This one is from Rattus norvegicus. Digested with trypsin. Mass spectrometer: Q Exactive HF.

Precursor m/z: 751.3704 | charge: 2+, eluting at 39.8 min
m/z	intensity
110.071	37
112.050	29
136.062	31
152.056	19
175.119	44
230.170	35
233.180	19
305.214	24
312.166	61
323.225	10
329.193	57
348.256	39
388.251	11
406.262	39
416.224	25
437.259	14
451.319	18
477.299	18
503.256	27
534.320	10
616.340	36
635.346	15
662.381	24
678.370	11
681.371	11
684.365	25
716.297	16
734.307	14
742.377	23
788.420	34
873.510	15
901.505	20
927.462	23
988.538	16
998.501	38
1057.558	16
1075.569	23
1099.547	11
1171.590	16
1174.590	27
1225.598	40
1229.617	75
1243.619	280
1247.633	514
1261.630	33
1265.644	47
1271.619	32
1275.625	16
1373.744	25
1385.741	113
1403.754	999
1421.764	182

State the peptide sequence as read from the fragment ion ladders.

Given a precursor m/z of 751.3704 and a charge of 2+, the neutral mass equals 1500.726 Da.

In the y series, reading runs from the C-terminus and begins at water plus a proton (19.018):
y1 175.119: +156.101 = R
y3 329.193: +154.074 = tentatively G + P, order unknown
y4 416.224: +87.031 = S
y5 503.256: +87.032 = S
y6 616.340: +113.084 = L/I
Step from the final y ion to the whole peptide (MH+): 885.39 = a stretch of undetermined residues

Take a proton (1.007) as the start and read the b series from the N-terminus:
b1 406.262: +405.255 = T with the terminal +304.21
b2 477.299: +71.037 = A
b3 534.320: +57.021 = G
b4 662.381: +128.061 = Q

From b 662.381, y 616.340 and the neutral mass: 224.02 = a stretch of undetermined residues

From these steps alone: (+304.21)-TAGQ[gap 224.02]LSS[gap 154.074]R. Any L could be I.

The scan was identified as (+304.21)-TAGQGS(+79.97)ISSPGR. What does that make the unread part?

GS(+79.97) weighs 224.020, for the gap of 224.02.
PG weighs 154.074, for the gap of 154.074.
Its calculated mass is 1500.726 Da, and the precursor gives 1500.726.

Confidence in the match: 99%
Ion assignments:
m/z 312.166: y3-NH3
m/z 329.193: y3
m/z 175.119: y1
m/z 406.262: b1
m/z 998.501: y11-H3PO4
m/z 616.340: y6
m/z 788.420: b6-H3PO4
m/z 503.256: y5
m/z 416.224: y4
m/z 305.214: whole tag
m/z 662.381: b4
m/z 927.462: y10-H3PO4
m/z 1075.569: b9-H3PO4
m/z 901.505: b7-H3PO4
m/z 477.299: b2
m/z 988.538: b8-H3PO4
m/z 534.320: b3